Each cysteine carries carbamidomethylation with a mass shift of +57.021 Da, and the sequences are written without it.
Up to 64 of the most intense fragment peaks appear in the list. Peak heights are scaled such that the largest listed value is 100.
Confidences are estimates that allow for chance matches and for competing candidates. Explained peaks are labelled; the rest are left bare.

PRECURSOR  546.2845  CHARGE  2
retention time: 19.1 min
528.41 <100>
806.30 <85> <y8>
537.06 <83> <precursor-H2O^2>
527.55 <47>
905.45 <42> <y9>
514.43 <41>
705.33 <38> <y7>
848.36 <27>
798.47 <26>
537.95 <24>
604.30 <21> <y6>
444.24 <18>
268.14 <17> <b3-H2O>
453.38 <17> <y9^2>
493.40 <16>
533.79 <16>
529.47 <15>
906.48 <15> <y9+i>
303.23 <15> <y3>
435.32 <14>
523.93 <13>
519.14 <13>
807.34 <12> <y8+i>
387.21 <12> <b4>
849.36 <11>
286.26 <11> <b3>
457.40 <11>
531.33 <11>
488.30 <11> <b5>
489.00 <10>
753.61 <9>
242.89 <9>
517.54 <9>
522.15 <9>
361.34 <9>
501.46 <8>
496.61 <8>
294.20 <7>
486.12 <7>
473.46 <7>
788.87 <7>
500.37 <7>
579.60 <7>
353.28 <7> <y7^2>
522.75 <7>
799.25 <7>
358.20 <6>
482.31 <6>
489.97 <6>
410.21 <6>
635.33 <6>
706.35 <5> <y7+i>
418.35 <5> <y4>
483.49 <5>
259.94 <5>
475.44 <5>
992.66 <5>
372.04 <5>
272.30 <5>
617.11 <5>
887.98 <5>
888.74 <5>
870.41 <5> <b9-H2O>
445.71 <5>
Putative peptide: VSVTTDADVGK - very strong, 99%
Modifications: none
Formula: C45H78N12O19
Calculated monoisotopic mass: 1090.5506 Da
Mass error: +3.5 ppm
Source protein: Nucleosome assembly protein, putative (Tb10.61.1330, Q387Z3)
Protein's organism: Trypanosoma brucei
Observed mass: 1090.554 Da

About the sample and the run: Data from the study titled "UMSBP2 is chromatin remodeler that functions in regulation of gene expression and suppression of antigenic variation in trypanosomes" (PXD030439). Sample: Trypanosoma brucei. Conditions of this sample: material: cell lysate; treatment: affinity pull-down with TbUMSBP2 bait; extract: high-salt eluate, SDS-PAGE gel band, tryptic digest. Protein digestion was performed with trypsin. Setup: LTQ Orbitrap, CID. Fragments were measured at unit resolution, so match them within 0.5 m/z.